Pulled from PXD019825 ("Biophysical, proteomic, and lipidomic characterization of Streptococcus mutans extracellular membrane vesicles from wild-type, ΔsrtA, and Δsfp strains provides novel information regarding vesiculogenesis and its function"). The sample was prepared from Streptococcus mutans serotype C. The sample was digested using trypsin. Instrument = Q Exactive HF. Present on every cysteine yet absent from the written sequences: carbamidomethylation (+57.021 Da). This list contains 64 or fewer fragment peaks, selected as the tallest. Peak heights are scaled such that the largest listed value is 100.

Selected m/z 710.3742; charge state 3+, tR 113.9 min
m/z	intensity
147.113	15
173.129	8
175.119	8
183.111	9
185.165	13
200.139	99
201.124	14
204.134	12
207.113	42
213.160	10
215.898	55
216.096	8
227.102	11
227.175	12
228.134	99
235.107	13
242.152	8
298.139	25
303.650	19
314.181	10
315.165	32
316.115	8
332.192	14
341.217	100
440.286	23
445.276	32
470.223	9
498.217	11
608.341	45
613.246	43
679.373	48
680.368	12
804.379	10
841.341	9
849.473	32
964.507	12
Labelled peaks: 147.11 [y1 +K], 204.13 [y2 +G], 332.19 [y3 +Q], 445.28 [y4 +L], 608.34 [y5 +Y], 679.37 [y6 +A], 964.51 [y9 +DGL], 228.13 [b2 +NI], 341.22 [b3 +L], 440.29 [b4 +V], 314.18 [y3-H2O], 315.17 [y3-NH3], 200.14 [a2], 185.17 [internal-LV-CO], 207.11 [internal-AY-CO], 213.16 [internal-LV], 227.10 [internal-PE], 227.18 [internal-IL], 235.11 [internal-AY], 242.15 [internal-LQ], 298.14 [internal-PEA], 316.12 [internal-AED], 498.22 [internal-PEAAE], 613.25 [internal-PEAAED]
What it could be: {"NILVPEAAEDLDGLAYLQGK": 0.99}
Calculated monoisotopic mass: 2128.1052 Da
Mass error: -2.1 ppm
Share of listed intensity explained: 79%
Protein: Glucose-6-phosphate isomerase (pgi, Q9X670)
Position in protein: 338-357
Species: Streptococcus mutans
Precursor neutral mass: 2128.101 Da
Stretches of unproven order: N1-I2, P5-L11, D12-L14